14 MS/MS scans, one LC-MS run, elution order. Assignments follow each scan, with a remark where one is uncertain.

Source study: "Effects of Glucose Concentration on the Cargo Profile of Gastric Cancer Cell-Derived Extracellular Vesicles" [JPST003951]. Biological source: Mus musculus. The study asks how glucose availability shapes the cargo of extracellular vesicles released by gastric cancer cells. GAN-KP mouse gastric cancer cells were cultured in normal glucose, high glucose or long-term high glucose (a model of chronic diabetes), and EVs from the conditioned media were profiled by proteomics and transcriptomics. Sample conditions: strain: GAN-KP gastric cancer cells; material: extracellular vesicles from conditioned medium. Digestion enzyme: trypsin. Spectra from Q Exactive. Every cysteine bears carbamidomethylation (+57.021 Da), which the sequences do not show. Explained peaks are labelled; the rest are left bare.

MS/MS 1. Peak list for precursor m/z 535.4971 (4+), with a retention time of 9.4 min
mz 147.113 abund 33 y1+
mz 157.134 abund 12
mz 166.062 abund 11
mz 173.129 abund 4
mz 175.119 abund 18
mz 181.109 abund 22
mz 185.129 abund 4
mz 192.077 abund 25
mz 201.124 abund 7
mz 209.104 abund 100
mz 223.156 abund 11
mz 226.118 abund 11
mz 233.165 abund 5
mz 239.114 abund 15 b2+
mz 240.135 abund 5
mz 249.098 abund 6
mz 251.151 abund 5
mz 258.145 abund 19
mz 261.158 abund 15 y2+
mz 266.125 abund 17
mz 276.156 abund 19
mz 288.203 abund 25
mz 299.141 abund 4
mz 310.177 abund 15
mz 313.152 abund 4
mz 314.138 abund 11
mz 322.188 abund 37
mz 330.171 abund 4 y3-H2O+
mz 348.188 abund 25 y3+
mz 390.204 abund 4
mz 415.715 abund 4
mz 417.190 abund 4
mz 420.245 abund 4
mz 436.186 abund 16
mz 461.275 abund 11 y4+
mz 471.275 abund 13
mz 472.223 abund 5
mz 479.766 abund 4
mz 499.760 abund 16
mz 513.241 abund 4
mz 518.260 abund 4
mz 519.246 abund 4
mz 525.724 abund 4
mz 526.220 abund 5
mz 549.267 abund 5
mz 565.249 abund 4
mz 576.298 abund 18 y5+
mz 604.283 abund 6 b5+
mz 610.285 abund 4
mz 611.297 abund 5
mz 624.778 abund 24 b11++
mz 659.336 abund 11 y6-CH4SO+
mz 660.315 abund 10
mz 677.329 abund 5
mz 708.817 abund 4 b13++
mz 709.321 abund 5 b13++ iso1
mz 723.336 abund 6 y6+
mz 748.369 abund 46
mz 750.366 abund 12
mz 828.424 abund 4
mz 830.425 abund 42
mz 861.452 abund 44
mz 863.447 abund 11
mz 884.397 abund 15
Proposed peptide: HTHIDKPDCSGPAM(+15.99)DISNK
Confidence: very high
PTMs: oxidation on M14; Molecular formula: C87H139N27O32S2; Theoretical neutral mass: 2137.9521 Da; Precursor error: +3.4 ppm; Explained intensity: 20%; Measured neutral mass: 2137.959 Da

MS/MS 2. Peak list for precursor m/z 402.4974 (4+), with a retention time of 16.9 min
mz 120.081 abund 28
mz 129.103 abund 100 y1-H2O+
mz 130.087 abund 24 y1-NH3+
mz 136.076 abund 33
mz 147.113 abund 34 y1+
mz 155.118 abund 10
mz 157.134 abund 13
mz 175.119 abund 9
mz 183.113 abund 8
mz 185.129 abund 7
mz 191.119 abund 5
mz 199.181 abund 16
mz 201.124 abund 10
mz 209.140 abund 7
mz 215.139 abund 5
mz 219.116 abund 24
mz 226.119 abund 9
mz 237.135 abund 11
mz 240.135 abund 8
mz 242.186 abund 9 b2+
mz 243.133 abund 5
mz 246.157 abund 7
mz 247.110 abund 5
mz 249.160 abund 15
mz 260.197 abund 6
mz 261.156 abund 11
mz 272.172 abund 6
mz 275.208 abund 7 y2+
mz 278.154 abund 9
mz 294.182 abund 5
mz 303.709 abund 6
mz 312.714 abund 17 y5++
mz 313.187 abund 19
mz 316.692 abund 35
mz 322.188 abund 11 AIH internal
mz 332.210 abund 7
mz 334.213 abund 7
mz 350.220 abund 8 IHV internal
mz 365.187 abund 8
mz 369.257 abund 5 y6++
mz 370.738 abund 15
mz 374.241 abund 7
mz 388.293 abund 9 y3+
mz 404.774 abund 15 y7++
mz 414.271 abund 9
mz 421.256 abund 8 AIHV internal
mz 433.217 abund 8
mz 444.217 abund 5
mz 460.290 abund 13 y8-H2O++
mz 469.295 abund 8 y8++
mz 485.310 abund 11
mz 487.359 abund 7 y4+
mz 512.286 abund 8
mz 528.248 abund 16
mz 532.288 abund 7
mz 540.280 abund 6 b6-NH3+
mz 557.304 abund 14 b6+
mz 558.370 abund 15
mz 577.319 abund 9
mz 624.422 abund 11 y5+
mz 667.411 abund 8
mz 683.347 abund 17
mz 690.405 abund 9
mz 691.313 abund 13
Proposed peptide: LKGSGNLEAIHVIKK
Confidence: very high
PTMs: none; Molecular formula: C72H127N21O20; Theoretical neutral mass: 1605.9566 Da; Precursor error: +2.4 ppm; Explained intensity: 37%; Measured neutral mass: 1605.960 Da

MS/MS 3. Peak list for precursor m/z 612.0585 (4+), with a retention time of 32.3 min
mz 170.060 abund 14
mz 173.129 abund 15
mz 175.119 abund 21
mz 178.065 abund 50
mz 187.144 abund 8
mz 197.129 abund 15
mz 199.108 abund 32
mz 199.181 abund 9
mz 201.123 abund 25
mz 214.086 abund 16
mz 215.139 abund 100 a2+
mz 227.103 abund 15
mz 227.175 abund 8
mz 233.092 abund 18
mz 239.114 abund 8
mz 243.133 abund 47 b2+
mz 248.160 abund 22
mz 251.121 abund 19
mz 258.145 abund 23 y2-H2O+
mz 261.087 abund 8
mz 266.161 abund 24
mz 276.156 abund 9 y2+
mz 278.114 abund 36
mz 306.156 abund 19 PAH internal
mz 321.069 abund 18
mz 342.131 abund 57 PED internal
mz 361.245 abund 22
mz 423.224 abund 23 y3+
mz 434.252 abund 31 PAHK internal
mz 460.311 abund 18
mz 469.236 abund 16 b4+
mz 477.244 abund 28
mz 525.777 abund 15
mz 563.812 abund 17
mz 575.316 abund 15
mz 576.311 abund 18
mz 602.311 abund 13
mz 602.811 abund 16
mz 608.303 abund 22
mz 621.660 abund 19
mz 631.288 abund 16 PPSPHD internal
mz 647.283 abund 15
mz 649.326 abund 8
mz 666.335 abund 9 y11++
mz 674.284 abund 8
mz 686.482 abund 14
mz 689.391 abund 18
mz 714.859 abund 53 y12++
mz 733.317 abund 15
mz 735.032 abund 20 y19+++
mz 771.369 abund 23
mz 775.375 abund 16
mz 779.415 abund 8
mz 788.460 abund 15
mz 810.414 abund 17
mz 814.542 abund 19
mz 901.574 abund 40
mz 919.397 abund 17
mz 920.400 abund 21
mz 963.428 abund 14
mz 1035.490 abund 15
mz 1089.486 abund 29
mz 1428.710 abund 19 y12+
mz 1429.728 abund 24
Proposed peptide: LEPEDPAHKPPSPHDLVYFEK
Confidence: high
PTMs: none; Molecular formula: C113H165N27O34; Theoretical neutral mass: 2444.2012 Da; Precursor error: +1.5 ppm; Explained intensity: 32%; Measured neutral mass: 2444.205 Da

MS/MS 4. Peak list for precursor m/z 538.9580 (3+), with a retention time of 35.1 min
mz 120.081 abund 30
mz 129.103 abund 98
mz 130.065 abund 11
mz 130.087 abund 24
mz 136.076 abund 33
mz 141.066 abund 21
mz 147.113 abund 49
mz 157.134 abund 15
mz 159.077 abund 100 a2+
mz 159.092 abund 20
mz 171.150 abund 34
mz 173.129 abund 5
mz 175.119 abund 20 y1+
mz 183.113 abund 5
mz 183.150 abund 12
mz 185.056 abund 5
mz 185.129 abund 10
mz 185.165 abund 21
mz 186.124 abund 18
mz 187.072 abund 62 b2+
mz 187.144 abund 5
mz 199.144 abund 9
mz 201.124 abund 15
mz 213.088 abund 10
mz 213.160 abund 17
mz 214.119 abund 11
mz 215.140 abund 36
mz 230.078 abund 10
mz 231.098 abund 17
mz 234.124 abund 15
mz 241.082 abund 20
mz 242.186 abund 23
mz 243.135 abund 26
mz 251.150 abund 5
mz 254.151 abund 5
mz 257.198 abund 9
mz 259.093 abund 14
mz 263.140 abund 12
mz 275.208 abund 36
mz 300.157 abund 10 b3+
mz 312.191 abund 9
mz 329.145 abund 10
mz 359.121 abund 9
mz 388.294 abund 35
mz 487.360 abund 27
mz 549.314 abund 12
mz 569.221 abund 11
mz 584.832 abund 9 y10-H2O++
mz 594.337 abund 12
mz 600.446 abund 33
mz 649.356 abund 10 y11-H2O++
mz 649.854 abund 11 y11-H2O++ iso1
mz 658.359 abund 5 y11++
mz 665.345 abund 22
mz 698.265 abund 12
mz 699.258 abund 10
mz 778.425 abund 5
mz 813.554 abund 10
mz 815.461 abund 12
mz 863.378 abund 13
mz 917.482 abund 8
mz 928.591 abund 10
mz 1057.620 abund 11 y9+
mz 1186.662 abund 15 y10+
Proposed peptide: ADLEEVVKVCPSLR
Confidence: high
PTMs: only the fixed ones; Molecular formula: C69H119N19O23S; Theoretical neutral mass: 1613.8447 Da; Precursor error: +4.6 ppm; Explained intensity: 21%; Measured neutral mass: 1613.852 Da

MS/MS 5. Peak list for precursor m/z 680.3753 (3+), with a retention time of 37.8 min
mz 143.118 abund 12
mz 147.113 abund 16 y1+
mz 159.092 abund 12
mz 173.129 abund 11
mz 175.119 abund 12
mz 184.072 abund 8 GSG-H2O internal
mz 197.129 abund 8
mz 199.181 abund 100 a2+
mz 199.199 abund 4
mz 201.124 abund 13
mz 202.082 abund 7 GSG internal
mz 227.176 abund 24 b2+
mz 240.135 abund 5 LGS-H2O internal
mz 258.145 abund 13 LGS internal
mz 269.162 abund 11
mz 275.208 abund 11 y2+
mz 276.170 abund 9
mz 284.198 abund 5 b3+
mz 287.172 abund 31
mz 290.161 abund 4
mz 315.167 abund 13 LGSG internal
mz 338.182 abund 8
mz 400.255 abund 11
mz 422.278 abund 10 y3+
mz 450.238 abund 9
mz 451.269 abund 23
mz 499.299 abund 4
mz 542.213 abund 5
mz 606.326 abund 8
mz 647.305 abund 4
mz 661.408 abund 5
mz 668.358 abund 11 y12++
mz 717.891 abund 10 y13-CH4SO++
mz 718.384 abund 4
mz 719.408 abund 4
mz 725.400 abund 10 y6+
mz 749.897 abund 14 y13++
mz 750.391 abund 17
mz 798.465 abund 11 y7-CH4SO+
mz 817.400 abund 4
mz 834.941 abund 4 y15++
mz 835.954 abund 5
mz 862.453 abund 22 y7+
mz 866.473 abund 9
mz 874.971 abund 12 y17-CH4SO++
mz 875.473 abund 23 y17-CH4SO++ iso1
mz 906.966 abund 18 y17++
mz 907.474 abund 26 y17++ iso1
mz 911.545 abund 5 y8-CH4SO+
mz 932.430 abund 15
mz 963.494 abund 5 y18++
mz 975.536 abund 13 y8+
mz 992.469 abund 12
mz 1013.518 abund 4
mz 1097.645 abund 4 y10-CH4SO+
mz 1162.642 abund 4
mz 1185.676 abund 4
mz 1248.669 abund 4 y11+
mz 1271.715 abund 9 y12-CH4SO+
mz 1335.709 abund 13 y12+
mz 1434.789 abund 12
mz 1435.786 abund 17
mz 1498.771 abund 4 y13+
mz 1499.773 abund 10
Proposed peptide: ILGSGIYSSSVLHGM(+15.99)VFKK
Confidence: very high
PTMs: oxidation on M15; Molecular formula: C93H151N23O26S; Theoretical neutral mass: 2038.0921 Da; Precursor error: +5.8 ppm; Explained intensity: 57%; Measured neutral mass: 2038.104 Da

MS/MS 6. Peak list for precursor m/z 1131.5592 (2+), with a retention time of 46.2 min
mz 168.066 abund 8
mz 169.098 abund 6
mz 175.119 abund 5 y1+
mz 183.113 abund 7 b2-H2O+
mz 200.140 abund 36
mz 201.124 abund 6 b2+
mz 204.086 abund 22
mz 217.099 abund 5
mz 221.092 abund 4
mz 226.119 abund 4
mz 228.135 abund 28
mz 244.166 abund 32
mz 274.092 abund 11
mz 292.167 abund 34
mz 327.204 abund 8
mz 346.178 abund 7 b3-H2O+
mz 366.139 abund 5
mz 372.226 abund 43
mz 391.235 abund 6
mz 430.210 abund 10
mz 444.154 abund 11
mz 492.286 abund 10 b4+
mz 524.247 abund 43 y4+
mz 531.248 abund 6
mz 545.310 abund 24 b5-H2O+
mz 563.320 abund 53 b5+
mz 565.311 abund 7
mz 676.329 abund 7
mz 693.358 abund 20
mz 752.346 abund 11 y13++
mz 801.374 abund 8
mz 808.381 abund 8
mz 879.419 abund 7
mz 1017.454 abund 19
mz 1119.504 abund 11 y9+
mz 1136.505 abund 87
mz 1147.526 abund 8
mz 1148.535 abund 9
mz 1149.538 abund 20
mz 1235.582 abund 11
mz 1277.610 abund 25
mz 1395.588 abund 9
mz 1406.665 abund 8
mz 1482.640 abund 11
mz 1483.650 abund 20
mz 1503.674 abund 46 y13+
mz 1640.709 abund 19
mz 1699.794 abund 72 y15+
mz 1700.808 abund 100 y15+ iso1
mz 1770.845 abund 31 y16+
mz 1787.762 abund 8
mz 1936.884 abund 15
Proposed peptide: VTYKAPVPTGEVYFADSFDR
Confidence: high
PTMs: none; Molecular formula: C105H152N24O32; Theoretical neutral mass: 2261.1004 Da; Precursor error: +1.5 ppm; Explained intensity: 41%; Measured neutral mass: 2261.104 Da

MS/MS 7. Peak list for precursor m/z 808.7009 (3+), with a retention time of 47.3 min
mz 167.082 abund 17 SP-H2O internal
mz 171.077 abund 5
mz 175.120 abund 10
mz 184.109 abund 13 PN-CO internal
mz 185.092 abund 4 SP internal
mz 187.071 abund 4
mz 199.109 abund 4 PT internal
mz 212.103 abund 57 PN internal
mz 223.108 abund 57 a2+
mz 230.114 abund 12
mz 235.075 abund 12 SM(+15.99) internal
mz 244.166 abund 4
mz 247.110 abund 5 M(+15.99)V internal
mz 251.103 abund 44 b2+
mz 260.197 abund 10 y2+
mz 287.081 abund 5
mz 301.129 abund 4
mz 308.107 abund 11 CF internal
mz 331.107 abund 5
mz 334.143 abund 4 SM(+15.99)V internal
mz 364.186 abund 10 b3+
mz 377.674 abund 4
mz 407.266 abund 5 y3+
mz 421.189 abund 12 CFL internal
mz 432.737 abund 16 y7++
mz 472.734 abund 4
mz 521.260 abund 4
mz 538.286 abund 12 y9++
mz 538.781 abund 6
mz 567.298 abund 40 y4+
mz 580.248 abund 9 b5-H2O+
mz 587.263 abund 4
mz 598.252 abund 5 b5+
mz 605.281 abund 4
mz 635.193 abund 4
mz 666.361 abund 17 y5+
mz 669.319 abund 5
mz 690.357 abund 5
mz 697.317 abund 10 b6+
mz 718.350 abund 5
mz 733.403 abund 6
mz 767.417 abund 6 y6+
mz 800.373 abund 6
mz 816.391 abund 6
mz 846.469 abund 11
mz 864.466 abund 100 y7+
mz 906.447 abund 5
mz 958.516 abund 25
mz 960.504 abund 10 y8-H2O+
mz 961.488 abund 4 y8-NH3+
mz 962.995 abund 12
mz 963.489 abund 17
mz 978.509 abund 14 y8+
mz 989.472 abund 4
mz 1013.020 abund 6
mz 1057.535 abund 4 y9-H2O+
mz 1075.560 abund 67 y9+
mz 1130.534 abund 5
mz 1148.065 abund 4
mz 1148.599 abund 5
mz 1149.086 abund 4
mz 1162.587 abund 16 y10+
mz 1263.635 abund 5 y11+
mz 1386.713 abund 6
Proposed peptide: SYLSM(+15.99)VGSCCTSPNPTVCFLK
Confidence: very high
PTMs: oxidation on M5; Molecular formula: C102H162N26O34S4; Theoretical neutral mass: 2423.0630 Da; Precursor error: +7.4 ppm; Explained intensity: 74%; Measured neutral mass: 2423.081 Da

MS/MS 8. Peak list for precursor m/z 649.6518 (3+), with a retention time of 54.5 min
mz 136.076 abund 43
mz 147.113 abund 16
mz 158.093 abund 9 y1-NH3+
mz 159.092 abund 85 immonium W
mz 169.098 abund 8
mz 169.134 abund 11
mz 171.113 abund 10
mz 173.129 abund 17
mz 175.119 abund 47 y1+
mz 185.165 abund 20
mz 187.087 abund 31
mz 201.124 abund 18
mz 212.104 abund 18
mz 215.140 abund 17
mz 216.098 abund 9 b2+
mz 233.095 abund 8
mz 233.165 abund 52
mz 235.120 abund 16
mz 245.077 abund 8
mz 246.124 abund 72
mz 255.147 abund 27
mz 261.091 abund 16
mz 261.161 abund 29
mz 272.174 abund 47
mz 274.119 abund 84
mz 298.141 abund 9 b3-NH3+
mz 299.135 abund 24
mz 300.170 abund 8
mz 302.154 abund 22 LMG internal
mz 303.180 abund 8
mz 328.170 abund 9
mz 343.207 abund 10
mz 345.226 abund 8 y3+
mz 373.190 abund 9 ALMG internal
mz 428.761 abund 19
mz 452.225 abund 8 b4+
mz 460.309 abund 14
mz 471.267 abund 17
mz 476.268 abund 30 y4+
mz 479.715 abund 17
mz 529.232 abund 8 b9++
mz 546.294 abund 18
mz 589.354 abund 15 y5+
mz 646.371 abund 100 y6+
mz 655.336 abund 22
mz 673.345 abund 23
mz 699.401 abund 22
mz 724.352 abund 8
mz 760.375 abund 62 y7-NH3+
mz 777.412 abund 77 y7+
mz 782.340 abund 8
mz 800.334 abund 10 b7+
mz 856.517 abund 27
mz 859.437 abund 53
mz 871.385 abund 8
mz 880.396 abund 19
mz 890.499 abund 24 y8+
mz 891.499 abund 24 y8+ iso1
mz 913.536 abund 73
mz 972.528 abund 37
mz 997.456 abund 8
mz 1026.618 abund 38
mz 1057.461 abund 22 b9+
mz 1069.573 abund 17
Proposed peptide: SQVHSTCWALMGLMAVR
Confidence: very high
PTMs: only the fixed ones; Molecular formula: C83H135N25O23S3; Theoretical neutral mass: 1945.9325 Da; Precursor error: +0.6 ppm; Explained intensity: 35%; Measured neutral mass: 1945.934 Da

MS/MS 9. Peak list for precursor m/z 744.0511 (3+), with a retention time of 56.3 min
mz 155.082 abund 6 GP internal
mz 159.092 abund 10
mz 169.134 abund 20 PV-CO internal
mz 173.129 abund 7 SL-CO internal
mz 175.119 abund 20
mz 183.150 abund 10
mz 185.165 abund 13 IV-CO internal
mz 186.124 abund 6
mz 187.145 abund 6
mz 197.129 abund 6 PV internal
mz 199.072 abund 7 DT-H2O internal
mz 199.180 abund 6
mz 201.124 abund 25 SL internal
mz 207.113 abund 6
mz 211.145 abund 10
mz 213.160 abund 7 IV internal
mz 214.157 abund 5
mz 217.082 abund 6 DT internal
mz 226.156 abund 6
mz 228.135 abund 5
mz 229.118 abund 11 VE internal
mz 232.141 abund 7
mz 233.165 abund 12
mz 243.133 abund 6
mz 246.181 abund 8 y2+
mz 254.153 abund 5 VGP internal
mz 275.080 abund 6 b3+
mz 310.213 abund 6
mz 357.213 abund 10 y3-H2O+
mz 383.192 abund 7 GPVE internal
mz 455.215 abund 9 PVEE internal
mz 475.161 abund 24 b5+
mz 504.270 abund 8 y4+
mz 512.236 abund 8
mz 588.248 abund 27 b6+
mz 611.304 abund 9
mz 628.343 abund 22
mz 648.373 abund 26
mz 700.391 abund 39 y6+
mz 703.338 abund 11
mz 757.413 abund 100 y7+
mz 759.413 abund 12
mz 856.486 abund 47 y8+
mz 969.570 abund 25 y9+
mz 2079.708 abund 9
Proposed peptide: GGCEAIVDTGTSLLVGPVEEVK
Confidence: high
PTMs: only the fixed ones; Molecular formula: C95H160N24O35S; Theoretical neutral mass: 2229.1199 Da; Precursor error: +5.2 ppm; Explained intensity: 66%; Measured neutral mass: 2229.131 Da

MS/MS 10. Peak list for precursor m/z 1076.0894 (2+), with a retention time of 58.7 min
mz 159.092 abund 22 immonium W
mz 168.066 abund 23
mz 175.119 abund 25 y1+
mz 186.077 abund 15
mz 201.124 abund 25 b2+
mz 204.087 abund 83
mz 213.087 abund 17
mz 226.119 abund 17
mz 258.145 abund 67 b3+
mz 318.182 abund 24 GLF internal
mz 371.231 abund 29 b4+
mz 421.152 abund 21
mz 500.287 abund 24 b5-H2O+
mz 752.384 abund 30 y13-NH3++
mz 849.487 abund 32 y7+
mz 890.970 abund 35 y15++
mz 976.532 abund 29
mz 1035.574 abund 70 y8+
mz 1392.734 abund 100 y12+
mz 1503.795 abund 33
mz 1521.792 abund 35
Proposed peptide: TVGLFLQGGKDWSPTLYIR
Confidence: high
PTMs: none; Molecular formula: C101H155N25O27; Theoretical neutral mass: 2150.1524 Da; Precursor error: +5.5 ppm; Explained intensity: 64%; Measured neutral mass: 2150.164 Da

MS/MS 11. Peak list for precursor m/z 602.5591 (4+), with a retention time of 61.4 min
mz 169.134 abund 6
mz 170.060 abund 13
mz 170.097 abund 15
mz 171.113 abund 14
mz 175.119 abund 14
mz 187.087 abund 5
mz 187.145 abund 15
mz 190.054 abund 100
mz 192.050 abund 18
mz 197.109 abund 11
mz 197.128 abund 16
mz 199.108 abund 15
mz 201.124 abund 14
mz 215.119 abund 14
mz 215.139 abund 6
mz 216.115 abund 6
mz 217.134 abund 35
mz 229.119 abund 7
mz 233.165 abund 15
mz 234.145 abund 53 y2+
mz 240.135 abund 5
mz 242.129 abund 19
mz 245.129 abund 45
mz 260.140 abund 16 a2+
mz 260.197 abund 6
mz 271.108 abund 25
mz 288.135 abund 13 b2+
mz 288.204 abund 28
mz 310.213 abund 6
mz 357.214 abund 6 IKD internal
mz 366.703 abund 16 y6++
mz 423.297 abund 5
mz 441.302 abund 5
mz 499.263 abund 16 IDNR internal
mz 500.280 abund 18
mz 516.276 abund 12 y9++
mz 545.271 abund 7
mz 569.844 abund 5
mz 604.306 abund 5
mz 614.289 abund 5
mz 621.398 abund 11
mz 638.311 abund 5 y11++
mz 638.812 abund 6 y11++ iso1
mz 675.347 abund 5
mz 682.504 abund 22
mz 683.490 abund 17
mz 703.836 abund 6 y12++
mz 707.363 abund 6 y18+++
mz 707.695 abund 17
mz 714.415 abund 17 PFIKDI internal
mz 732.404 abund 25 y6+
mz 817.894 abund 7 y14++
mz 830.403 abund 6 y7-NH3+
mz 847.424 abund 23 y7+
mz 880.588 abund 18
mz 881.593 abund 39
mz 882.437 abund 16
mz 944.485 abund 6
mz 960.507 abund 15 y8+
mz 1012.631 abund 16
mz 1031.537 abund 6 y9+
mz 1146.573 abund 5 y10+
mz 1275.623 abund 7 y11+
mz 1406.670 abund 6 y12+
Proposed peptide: WTPFIKDIMEDAIDNRLDSK
Confidence: very high
PTMs: none; Molecular formula: C107H167N27O34S; Theoretical neutral mass: 2406.1889 Da; Precursor error: +7.6 ppm; Explained intensity: 28%; Measured neutral mass: 2406.207 Da

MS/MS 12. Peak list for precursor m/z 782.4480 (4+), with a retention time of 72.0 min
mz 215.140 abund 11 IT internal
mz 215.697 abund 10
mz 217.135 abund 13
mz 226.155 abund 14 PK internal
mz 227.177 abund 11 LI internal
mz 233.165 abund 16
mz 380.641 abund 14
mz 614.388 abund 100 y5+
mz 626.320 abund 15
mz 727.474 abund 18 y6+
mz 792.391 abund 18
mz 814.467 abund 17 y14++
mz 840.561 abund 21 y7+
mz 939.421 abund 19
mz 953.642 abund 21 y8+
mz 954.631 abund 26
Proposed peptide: VAESTQVLELPFKGDDITMVLILPKLEK
Confidence: low
Measured neutral mass: 3125.763 Da

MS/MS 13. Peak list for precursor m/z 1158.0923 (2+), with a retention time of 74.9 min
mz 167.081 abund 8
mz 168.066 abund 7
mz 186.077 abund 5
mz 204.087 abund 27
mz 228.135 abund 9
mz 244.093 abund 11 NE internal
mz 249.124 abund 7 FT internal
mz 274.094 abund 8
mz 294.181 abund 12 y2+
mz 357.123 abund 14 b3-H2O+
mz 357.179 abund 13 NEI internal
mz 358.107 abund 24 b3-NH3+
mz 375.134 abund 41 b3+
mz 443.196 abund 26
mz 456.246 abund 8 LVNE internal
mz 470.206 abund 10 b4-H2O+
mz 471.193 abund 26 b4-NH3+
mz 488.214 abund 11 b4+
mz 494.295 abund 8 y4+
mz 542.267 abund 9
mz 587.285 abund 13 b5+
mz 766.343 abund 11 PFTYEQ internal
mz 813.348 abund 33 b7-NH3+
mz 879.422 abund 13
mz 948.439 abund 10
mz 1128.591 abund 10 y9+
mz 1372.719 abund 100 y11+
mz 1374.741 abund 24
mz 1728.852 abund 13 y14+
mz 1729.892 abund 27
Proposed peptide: QMDLVNEIPFTYEQLSIFK
Confidence: high
PTMs: none; Molecular formula: C107H163N23O32S; Theoretical neutral mass: 2314.1555 Da; Precursor error: +6.3 ppm; Explained intensity: 68%; Measured neutral mass: 2314.170 Da

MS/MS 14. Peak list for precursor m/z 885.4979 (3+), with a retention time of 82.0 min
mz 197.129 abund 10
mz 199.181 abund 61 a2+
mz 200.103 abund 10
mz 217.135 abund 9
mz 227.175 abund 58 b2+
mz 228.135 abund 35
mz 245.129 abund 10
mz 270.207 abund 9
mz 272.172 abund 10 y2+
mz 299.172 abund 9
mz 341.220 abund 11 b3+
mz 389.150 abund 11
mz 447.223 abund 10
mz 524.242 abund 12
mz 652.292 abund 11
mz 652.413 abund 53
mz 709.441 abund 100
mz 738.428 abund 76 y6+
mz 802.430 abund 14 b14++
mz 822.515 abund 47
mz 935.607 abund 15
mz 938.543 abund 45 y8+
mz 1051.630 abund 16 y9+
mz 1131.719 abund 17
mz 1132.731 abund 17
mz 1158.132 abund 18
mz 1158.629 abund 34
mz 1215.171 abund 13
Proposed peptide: ILNPFFMEIAADKLLSLPIQQPR
Confidence: high
PTMs: none; Molecular formula: C124H200N30O32S; Theoretical neutral mass: 2653.4666 Da; Precursor error: +2.0 ppm; Explained intensity: 39%; Measured neutral mass: 2653.472 Da